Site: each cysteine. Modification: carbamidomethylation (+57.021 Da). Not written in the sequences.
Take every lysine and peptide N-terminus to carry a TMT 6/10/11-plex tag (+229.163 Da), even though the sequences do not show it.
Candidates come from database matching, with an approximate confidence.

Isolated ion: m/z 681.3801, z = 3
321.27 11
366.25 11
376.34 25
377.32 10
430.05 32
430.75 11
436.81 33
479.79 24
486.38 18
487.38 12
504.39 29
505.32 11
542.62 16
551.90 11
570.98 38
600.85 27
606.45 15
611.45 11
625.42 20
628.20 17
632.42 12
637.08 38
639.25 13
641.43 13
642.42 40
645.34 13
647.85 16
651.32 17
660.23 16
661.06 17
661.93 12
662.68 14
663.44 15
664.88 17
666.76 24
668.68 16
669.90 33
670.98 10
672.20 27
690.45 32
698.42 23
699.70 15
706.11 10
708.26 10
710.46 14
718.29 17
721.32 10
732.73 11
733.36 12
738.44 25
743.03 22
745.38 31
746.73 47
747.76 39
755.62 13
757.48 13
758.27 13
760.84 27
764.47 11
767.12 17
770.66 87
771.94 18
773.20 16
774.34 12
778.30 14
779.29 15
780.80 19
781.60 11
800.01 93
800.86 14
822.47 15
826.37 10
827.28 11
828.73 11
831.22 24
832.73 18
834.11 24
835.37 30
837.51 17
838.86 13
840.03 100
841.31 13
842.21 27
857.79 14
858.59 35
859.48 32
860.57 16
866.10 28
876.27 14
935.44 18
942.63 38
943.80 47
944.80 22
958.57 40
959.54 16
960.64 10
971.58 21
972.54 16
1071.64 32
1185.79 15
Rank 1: CLENLVIICGHQK [99%]
PTMs: only the fixed ones
Precursor error: -1.6 ppm
Explained intensity: 20%
Bonds covered: 10 of 12
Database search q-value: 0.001
Protein: Rho GTPase-activating protein 29 (ARHGAP29, Q52LW3)
Residues: 649-661
Precursor neutral mass: 2041.118 Da
Peaks accounted for:
- 376.34: y1 +K
- 504.39: y2 +Q
- 641.43: y3 +H
- 698.42: y4 +G
- 858.59: y5 +C
- 971.58: y6 +I
- 706.11: y10(2+)
- 770.66: y11(2+) +E
- 827.28: y12(2+) +L
- 632.42: b3 +CLE
- 958.57: b6 +NLV
- 479.79: b6(2+)
- 1071.64: b7 +I
- 834.11: b12(2+)
- 486.38: y6(2+) or y2-18
- 505.32: y2 13C
- 959.54: b6 13C
- 972.54: y6 13C

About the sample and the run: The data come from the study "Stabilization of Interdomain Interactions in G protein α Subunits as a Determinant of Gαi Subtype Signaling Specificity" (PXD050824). The sample originates from Homo sapiens. The proteins underwent trypsin digestion. Fragmentation by CID; spectra measured on Orbitrap Fusion. Fragment tolerance: 0.5 m/z.